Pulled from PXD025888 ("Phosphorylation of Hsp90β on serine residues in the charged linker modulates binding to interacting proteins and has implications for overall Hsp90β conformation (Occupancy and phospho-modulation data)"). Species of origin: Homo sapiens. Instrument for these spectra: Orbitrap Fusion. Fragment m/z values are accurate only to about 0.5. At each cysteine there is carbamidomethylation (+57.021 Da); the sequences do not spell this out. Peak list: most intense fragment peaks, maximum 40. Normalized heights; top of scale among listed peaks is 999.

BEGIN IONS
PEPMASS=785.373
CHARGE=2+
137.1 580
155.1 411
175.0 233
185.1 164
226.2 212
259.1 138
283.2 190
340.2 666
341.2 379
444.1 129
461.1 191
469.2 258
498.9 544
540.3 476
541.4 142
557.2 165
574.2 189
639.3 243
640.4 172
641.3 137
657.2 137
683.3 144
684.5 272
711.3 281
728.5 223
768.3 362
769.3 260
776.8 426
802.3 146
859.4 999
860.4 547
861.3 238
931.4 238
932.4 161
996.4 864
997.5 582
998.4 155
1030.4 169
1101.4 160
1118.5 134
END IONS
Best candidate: DSSGNLHGYVAEGGAK(+8) - 99%
PTMs: a heavy SILAC label on K16
Monoisotopic mass: 1568.7310 Da
Intensity explained: 80%
Bond coverage: 12 of 15
From protein: Aldehyde dehydrogenase family 16 member A1 (ALDH16A1, Q8IZ83)
Organism: Homo sapiens
Neutral mass: 1568.731 Da
Order not fixed by the main ion series: D1-S2, S3-N5
Explained peaks: 137.1 is y1-H2O, 155.1 is y1, 175.0 is a2, 185.1 is b2-H2O, 226.2 is y2, 283.2 is y3, 340.2 is y4, 444.1 is b5-NH3, 461.1 is b5, 469.2 is y5, 498.9 is y10++, 540.3 is y6, 541.4 is y6 isotope, 557.2 is b6-NH3, 574.2 is b6, 639.3 is y7, 683.3 is a7, 684.5 is y14++, 711.3 is b7, 768.3 is b8, 802.3 is y8, 859.4 is y9, 860.4 is y9 isotope, 931.4 is b9, 932.4 is b9 isotope, 996.4 is y10, 997.5 is y10 isotope, 1030.4 is b10, 1101.4 is b11